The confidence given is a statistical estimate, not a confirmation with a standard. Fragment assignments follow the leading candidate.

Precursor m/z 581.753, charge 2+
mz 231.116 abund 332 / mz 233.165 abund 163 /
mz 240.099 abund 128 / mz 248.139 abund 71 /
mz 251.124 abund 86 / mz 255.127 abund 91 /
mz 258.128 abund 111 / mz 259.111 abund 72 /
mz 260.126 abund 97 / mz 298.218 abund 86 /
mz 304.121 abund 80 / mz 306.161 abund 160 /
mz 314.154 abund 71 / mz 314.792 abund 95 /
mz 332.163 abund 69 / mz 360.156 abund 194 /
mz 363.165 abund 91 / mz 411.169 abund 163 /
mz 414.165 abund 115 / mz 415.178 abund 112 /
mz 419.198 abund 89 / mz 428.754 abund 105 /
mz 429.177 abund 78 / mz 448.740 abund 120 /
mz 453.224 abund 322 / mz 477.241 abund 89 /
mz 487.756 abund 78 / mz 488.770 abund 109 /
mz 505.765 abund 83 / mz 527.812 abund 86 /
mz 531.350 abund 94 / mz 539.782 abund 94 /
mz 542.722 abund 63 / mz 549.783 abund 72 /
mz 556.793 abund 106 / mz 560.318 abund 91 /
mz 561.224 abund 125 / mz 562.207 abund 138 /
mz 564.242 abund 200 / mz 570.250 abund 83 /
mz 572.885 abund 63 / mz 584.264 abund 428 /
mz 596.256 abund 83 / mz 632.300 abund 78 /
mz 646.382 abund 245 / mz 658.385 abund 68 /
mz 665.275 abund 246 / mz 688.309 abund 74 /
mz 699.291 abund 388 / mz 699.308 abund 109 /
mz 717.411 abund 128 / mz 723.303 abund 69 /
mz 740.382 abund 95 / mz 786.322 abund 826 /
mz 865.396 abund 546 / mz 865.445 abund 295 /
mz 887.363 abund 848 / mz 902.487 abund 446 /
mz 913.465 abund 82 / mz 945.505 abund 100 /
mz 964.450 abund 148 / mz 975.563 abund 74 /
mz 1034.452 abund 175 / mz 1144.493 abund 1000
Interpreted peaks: [(306.16, "y(2) +MR"), (453.22, "y(3) +F"), (584.26, "y(4) +M"), (699.29, "y(5) +D"), (786.32, "y(6) +S"), (887.36, "y(7) +T"), (360.16, "b(3)-NH3"), (561.22, "b(5)-H2O"), (562.21, "b(5)-NH3"), (248.14, "a(2)")]
Call: QFTSDMFMR (confidence 99%)
Modifications: none
Chemical formula: C50H75N13O15S2
Backbone bonds with an ion: 6 of 8
Source protein: TonB-dependent receptor (CCNA_03248, A0A0H3CB68)
Precursor neutral mass: 1161.491 Da
Specificity: one end was not made by the enzyme
Order not fixed by the main ion series: Q1-F2, M8-R9

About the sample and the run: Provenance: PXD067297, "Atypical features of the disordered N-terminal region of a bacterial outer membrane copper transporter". The sample material stems from Caulobacter vibrioides NA1000. Proteins were cut into peptides with trypsin. Instrument | timsTOF Pro.